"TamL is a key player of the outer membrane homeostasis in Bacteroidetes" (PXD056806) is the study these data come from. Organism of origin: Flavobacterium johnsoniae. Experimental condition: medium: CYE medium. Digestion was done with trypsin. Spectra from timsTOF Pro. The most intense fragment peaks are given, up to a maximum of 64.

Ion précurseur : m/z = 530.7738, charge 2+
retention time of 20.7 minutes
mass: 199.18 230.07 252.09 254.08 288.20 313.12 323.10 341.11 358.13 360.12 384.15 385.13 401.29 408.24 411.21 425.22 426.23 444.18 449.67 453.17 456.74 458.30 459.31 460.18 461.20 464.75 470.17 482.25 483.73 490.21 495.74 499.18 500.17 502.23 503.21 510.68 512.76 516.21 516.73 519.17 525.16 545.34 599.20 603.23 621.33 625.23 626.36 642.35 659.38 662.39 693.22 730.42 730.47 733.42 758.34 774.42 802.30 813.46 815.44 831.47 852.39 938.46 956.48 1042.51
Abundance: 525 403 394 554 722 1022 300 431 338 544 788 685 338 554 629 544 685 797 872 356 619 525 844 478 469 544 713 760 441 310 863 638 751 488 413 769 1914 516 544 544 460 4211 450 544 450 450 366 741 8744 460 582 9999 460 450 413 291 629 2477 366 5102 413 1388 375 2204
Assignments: [(288.20, "y2"), (401.29, "y3"), (545.34, "y5"), (659.38, "y6"), (730.42, "y7"), (831.47, "y8"), (230.07, "b2"), (603.23, "b6"), (642.35, "y6-NH3"), (813.46, "y8-H2O"), (464.75, "y9-NH3^2+"), (313.12, "b3-H2O"), (384.15, "b4-H2O"), (385.13, "b4-NH3"), (499.18, "b5-NH3")]
Best match: DNTANSGLIR (prob. 99%)
Organism: Flavobacterium johnsoniae
Neutral mass: 1059.533 Da
Residues whose order the peaks leave open: D1-N2, I9-R10